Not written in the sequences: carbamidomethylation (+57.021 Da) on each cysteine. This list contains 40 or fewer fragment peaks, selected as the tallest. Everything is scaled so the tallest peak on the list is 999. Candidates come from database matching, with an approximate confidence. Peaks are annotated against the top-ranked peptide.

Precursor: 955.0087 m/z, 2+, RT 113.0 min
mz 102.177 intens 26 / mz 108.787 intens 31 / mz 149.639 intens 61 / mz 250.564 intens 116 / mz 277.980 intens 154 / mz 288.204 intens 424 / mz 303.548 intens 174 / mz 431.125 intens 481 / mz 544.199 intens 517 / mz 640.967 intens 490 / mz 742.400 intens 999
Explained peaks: 742.400 is y6 | 544.199 is b5 | 431.125 is b4 | 288.204 is y2
Top hit: [-17.0265]-QM[+15.9949]GDLGQIVLLPELDIR (0.90)
PTMs: cyclisation to pyroglutamate on the N-terminus and oxidation on M2 | Chemical formula: C84H141N21O27S | Theoretical neutral mass: 1908.0026 Da | Share of listed intensity explained: 70% | Cleavages seen: 4 of 16 | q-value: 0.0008 | From protein: Putative NADH:ubiquinone oxidoreductase 39 kDa subunit (CHLRE_10g434450v5, Q6V506) | Residues: 96-112 | Species: Chlamydomonas reinhardtii | Neutral mass: 1908.003 Da | Residues whose order the peaks leave open: Q1-D4, G6-L11, P12-D15, I16-R17

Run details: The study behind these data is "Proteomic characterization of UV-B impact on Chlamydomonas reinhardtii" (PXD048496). The sample derives from Chlamydomonas reinhardtii. Conditions of this sample: material: cells, membrane-enriched pellet; treatment: UV-B; time: 16 h; medium: High Salt Medium. Proteins were digested with trypsin. Which instrument? Q Exactive HF.